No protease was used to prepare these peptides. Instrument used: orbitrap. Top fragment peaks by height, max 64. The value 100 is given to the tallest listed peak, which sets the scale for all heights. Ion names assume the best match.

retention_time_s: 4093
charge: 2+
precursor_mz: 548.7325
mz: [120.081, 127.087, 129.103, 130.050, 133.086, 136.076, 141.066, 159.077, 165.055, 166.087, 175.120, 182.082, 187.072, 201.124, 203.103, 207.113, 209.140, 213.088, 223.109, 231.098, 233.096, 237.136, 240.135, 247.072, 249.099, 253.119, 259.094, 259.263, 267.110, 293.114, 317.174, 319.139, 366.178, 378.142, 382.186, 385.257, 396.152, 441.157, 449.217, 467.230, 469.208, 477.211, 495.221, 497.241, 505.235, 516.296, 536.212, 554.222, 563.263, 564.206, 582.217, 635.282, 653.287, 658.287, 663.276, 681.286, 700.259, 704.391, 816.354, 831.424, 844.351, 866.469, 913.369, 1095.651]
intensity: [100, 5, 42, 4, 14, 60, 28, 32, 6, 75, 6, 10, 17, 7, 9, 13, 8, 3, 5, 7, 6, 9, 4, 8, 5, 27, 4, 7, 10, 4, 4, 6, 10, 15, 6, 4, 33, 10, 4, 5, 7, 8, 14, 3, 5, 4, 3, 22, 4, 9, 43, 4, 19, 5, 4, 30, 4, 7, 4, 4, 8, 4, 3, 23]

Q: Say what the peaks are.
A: 120.081: imm F | 136.076: imm Y | 159.077: a2 | 166.087: y1 | 187.072: b2 | 209.140: internal HV-CO | 231.098: internal EE-CO | 237.136: internal HV | 249.099: internal EH-H2O | 253.119: y2 | 259.094: internal EE | 267.110: internal EH | 366.178: internal EHV | 378.142: internal EEH-H2O | 396.152: internal EEH | 495.221: internal EEHV | 497.241: y4-H2O | 554.222: a5 | 564.206: b5-H2O | 582.217: b5 | 653.287: a6 | 663.276: b6-H2O | 681.286: b6 | 816.354: a7 | 844.351: b7 | 913.369: b8-H2O

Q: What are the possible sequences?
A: GEEEHVYSF
Match probability: 99%